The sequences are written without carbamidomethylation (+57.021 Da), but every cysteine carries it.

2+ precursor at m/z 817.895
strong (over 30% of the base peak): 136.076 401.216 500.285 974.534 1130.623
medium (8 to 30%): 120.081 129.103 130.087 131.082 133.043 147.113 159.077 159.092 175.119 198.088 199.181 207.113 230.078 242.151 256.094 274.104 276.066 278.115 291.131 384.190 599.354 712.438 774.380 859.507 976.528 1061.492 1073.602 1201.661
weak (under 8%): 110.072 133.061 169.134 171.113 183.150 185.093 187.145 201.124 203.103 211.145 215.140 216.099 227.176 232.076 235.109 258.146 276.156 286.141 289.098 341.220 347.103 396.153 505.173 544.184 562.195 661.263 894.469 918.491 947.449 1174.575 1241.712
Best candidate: SADCAGVDFIVVPER
Confidence: high
Modified residues: only the fixed ones
Molecular formula: C70H111N19O24S
Calculated monoisotopic mass: 1633.7770 Da
Measured neutral mass: 1633.775 Da
Stretches of unproven order: P13-E14
Assignments: imm(F) = 120.081, a2 = 131.082, imm(C(cam)) = 133.043, b2 = 159.077, y1 = 175.119, CA internal = 232.076, b3-H2O = 256.094, b3 = 274.104, DC internal = 276.066, CAG internal = 289.098, ADC internal = 347.103, y3-NH3 = 384.190, y3 = 401.216, y4 = 500.285, b5 = 505.173, b6-H2O = 544.184, b6 = 562.195, y5 = 599.354, b7 = 661.263, y6 = 712.438, y14^2 = 774.380, y7 = 859.507, y8 = 974.534, y9 = 1073.602, y10 = 1130.623, y11 = 1201.661

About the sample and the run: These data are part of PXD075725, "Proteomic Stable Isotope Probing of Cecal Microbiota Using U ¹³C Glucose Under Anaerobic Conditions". The sample was digested using trypsin. MS/MS on Orbitrap Fusion Lumos, fragmentation by HCD.